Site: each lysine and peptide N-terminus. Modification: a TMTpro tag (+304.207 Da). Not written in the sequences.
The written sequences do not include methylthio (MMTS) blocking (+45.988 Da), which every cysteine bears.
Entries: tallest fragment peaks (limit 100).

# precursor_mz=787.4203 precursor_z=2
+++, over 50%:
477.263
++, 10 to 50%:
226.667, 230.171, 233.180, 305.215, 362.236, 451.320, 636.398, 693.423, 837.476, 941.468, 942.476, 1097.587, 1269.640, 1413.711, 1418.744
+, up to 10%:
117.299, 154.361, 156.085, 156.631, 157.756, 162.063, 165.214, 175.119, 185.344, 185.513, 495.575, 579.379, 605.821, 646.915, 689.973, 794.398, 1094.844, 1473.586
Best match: GDPYGSGGQK, almost certain, 99%
Modified residues: only the fixed ones | Formula: C56[13C]14H110N14[15N]4O22 | Mass error: -8.4 ppm | Bonds covered: 8 of 9 | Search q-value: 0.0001 | Protein's organism: Homo sapiens | Measured neutral mass: 1572.826 Da | Order not shown by the fragments: P3-Y4
Marked peaks: 477.263 b2, 1097.587 y8, 305.215 whole tag, 451.320 y1, 693.423 y4, 837.476 y6, 636.398 y3, 362.236 b1, 579.379 y2, 794.398 b5

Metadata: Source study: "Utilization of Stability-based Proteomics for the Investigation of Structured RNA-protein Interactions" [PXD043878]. The sample under study is from Homo sapiens. The sample: strain: LNCaP; material: nuclear lysate. The proteins were cleaved with trypsin. Fragmentation by HCD; spectra measured on Orbitrap Exploris 480.